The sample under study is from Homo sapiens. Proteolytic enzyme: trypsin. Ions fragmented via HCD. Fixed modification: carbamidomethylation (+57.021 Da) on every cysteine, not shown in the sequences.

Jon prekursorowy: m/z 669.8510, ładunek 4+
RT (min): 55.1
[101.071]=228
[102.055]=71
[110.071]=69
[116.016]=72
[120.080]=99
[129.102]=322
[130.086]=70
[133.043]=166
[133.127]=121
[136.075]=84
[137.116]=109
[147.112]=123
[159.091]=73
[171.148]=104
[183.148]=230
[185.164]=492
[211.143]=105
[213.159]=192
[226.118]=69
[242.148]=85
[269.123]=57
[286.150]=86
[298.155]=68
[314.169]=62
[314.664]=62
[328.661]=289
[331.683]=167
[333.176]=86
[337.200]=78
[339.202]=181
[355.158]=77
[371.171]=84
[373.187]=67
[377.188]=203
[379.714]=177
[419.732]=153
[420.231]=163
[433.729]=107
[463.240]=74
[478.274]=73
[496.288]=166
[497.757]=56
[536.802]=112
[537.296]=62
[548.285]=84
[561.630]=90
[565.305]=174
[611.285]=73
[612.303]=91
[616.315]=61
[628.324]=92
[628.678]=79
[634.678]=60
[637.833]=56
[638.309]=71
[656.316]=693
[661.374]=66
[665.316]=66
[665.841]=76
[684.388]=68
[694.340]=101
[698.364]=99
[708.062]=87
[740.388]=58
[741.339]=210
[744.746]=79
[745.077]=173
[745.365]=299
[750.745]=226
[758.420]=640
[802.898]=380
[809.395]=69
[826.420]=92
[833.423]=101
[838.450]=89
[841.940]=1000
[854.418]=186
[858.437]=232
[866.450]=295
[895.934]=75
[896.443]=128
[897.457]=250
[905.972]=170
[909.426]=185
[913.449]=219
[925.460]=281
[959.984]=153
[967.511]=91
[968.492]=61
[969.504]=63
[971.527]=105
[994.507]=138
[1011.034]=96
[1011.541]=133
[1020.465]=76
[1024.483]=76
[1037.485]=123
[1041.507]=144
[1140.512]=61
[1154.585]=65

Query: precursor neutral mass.
2675.375 Da, from (m/z − 1.00728) × 4.

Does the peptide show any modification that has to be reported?
No modification to report.

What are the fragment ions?
101.071 (immonium Q), 102.055 (a1), 129.102 (y1-H2O), 130.086 (y1-NH3), 133.043 (immonium C(cam)), 147.112 (y1), 159.091 (immonium W), 183.148 (PL-CO internal), 211.143 (PL internal), 226.118 (QP internal), 242.148 (LQ internal), 269.123 (b2-NH3), 286.150 (b2), 328.661 (b5++), 339.202 (PLQ internal), 371.171 (PLC internal), 377.188 (b6++), 379.714 (y6++), 433.729 (b7++), 478.274 (b4-H2O), 496.288 (b4), 497.757 (b8++), 536.802 (y8++), 548.285 (y4), 561.630 (y13+++), 611.285 (PQNRD internal), 628.324 (a5), 638.309 (b5-H2O), 656.316 (b5), 758.420 (y6), 802.898 (b13++), 833.423 (y13-NH3++), 841.940 (y13++), 866.450 (b7), 895.934 (b14++), 896.443 (b14++ M+1), 897.457 (y14-NH3++), 905.972 (y14++), 959.984 (b15++), 994.507 (b8), 1011.034 (y16++), 1011.541 (y16++ M+1)

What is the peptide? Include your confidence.
ERPLCPLQPQNRDWKPLQCLK 0.99